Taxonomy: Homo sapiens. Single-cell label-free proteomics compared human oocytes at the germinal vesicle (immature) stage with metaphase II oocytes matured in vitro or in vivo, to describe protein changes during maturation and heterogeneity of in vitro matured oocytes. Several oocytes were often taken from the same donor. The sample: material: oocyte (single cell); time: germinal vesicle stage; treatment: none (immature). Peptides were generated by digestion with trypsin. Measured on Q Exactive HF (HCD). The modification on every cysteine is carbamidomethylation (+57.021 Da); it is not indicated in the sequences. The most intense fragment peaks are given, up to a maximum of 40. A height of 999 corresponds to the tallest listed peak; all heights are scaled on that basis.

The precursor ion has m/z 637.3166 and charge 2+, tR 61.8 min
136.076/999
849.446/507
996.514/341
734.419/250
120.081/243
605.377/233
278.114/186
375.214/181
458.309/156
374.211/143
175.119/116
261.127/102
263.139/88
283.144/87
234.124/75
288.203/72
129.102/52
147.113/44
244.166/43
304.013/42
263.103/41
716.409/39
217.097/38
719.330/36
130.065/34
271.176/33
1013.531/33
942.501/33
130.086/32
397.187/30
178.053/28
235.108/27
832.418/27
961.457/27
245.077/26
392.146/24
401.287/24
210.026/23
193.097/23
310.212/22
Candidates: {"GGYFDEFGIIR": "99%"}
Modified residues: none; Calculated mass: 1272.6139 Da; Precursor mass error: +3.7 ppm; Intensity explained: 73%; Measured neutral mass: 1272.619 Da; Stretches of unproven order: G1-Y3
What each peak is:
- imm F, 120.08
- imm Y, 136.08
- y1, 175.12
- internal FD-CO, 235.11
- internal DE, 245.08
- internal FD, 263.10
- y2-NH3, 271.18
- b3, 278.11
- y2, 288.20
- internal FDE, 392.15
- y3, 401.29
- y4, 458.31
- y5, 605.38
- y6-H2O, 716.41
- y6, 734.42
- y7-NH3, 832.42
- y7, 849.45
- y8, 996.51